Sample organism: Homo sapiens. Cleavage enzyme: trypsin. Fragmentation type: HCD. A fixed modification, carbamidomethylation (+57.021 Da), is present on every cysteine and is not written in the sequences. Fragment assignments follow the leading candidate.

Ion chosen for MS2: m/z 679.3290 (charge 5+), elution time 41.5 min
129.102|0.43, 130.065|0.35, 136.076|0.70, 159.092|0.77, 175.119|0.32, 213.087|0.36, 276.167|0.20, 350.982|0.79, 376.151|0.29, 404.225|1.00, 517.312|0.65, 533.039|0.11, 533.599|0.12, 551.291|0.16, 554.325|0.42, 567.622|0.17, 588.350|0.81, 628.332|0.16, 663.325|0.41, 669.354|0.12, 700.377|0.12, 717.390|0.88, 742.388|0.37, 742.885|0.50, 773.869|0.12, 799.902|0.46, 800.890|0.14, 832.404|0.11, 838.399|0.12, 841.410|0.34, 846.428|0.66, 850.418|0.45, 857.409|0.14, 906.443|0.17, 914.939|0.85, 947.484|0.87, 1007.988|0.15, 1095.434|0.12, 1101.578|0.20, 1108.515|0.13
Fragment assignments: 129.102 (b2^2); 159.092 (imm. W); 175.119 (y1); 276.167 (y2); 404.225 (y3); 517.312 (y4); 533.599 (b14^3); 551.291 (b9^2); 588.350 (y5); 628.332 (b11^2); 669.354 (b12-17^2); 717.390 (y6); 742.388 (b13^2); 742.885 (b13^2 iso1); 773.869 (y13-17^2); 799.902 (b14^2); 841.410 (b15-18^2); 846.428 (y7); 850.418 (b15^2); 906.443 (b16-17^2); 914.939 (b16^2); 947.484 (y8); 1007.988 (b17^2); 1101.578 (b9); 1108.515 (b19^2)
Leading candidate: KKEIEESKEPGVEDTEWSNTQTEEAIQTR as its M+1 isotope
Estimated confidence: 0.90
Other candidates: -
Mods: none
Calculated monoisotopic mass: 3390.6063 Da
Taxon: Homo sapiens
Precursor neutral mass: 3391.609 Da (M+1 peak)
Residues whose order the peaks leave open: E3-E9, P10-G11, V12-E13, S18-N19, T20-Q21